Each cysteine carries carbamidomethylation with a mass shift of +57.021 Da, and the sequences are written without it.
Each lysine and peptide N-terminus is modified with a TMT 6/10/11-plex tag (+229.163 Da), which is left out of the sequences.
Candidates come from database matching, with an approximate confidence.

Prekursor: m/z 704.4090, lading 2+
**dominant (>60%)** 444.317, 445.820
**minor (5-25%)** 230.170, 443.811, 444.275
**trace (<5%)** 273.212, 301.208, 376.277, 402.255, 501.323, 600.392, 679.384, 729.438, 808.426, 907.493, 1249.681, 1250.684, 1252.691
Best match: ATVVESSEK
Certainty: fairly confident
Formula: C55[13C]8H108N12[15N]2O21
Monoisotopic mass: 1406.8023 Da
Precursor mass error: +0.8 ppm
Explained intensity: 10%
Bond coverage: 6 of 8
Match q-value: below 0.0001
Neutral mass: 1406.803 Da
Residues whose order the peaks leave open: S6-E8
Ion assignments: 376.28 y1 | 679.38 y4 | 808.43 y5 | 907.49 y6 | 301.21 b1 | 402.26 b2 | 501.32 b3 | 600.39 b4 | 729.44 b5 | 273.21 a1 | 230.17 tag ion

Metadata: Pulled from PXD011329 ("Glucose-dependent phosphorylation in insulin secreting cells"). organism=Rattus norvegicus. The sample: strain: INS-1E; material: cell lysate; medium: Krebs-Ringer bicarbonate HEPES buffer; multiplexed conditions: high glucose 16.7 mM and low glucose 2.5 mM at 5, 30 and 60 min. The proteins had been digested by trypsin. The spectra were recorded on LTQ Orbitrap Elite.